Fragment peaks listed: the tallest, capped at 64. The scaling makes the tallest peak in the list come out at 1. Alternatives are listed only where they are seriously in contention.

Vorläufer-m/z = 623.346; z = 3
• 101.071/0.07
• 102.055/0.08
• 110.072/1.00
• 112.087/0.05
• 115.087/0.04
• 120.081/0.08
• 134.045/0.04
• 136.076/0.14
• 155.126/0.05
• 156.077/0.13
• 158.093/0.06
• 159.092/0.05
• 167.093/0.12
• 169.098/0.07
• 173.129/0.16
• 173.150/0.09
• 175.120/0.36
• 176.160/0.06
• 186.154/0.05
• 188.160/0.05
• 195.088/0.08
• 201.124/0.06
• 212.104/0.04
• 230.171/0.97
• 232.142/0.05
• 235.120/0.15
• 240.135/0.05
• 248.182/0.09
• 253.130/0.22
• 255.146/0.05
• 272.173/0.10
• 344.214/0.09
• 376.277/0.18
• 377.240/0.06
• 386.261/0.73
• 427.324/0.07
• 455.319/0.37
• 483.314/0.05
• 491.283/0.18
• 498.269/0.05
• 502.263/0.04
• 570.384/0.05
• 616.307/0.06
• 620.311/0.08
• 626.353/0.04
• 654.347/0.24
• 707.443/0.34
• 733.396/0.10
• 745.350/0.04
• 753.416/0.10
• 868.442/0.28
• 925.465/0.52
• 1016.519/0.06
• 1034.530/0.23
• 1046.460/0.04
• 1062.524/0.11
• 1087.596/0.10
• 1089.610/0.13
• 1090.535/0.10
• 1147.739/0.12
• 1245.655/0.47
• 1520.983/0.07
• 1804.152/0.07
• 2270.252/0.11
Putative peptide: (tmt)-NFYVDGHVPK(tmt)PH
How sure: near certain, 99%
Next best: none
Formula: C82[13C]8H132N20[15N]2O21; Taxon: Homo sapiens
Assigned peaks: 110.072 Imm-H | 120.081 Imm-F | 136.076 Imm-Y | 156.077 y1 | 230.171 tag ion | 235.120 y2-18 | 253.130 y2 | 344.214 b1 | 491.283 b2 | 626.353 a3 | 654.347 b3 | 707.443 y4 | 753.416 b4 | 868.442 b5 | 925.465 b6 | 1034.530 a7 | 1062.524 b7

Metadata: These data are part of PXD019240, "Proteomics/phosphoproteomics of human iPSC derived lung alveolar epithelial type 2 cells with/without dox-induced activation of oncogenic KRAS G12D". The sample comes from Homo sapiens. Experimental condition: strain: iPSC line with NKX2-1 GFP and SFTPC tdTomato reporters; material: iPSC-derived alveolar epithelial type 2 cells; genotype: doxycycline-inducible KRAS G12D in AAVS1; extract: whole proteome; tmt mix: doxycycline vs vehicle. Proteolysis was carried out with trypsin. Acquisition was done on Q Exactive HF-X. Peaks come from MaxQuant's processed lists, in which most multiply charged fragments are given as 1+.